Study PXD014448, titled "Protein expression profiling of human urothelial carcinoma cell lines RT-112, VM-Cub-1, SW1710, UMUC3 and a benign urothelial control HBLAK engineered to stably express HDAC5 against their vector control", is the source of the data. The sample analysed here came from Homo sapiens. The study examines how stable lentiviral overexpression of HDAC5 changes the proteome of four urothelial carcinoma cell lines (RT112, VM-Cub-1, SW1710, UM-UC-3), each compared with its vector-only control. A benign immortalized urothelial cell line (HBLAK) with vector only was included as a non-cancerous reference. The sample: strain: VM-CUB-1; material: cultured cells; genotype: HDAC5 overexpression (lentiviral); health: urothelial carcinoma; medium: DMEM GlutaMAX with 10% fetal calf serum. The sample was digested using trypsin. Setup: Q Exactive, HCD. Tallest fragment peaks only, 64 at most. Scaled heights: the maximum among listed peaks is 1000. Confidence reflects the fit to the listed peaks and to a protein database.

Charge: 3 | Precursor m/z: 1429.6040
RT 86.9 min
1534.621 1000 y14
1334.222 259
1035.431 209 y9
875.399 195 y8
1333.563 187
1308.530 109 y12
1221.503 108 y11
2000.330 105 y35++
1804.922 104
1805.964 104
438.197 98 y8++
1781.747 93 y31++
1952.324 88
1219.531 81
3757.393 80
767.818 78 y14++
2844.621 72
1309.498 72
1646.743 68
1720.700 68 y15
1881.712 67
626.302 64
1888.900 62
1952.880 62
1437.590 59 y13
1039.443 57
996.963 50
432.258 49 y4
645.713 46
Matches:
* WTPPQDSGGREDIVYSVTC[Carbamidomethyl]EQ[Deamidated]C[Carbamidomethyl]WPESGEC[Carbamidomethyl]GPC[Carbamidomethyl]EASVR (very low)
* WTPPQDSGGR[Deamidated]EDIVYSVTC[Carbamidomethyl]EQC[Carbamidomethyl]WPESGEC[Carbamidomethyl]GPC[Carbamidomethyl]EASVR (very low)
Precursor neutral mass: 4285.790 Da